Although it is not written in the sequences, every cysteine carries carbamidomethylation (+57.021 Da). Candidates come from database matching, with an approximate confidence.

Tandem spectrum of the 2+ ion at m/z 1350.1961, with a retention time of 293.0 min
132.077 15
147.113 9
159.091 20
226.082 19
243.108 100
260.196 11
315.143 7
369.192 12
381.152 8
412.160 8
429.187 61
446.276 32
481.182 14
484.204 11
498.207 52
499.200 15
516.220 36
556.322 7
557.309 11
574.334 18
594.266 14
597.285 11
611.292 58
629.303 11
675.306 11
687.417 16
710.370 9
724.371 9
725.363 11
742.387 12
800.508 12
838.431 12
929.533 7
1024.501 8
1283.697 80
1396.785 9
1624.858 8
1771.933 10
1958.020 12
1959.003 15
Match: NQWSIIGEFNNLPQEELLQWIK, probability 0.99
Molecular formula: C125H187N31O36
Intensity explained: 82%
Backbone bonds with an ion: 15 of 21
Source protein: Probable C-mannosyltransferase DPY19L2 (DPY19L2, Q6NUT2)
Location: 607-628
Taxon: Homo sapiens
Precursor neutral mass: 2698.378 Da
Peak annotations: [(147.113, "y1"), (159.091, "imm. W"), (226.082, "b2-NH3"), (243.108, "b2"), (260.196, "y2"), (315.143, "internal QW"), (412.160, "b3-NH3"), (429.187, "b3"), (446.276, "y3"), (484.204, "internal PQEE"), (498.207, "b4-H2O"), (516.220, "b4"), (556.322, "y4-H2O"), (557.309, "y4-NH3"), (574.334, "y4"), (597.285, "internal PQEEL"), (611.292, "b5-H2O"), (629.303, "b5"), (687.417, "y5"), (710.370, "internal PQEELL"), (724.371, "b6-H2O"), (725.363, "b6-NH3"), (742.387, "b6"), (800.508, "y6"), (1283.697, "y10"), (1396.785, "y11"), (1624.858, "y13"), (1771.933, "y14")]

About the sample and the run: Sample source (organism): Homo sapiens. Enzymatic digestion was performed using trypsin. The method of fragmentation was HCD.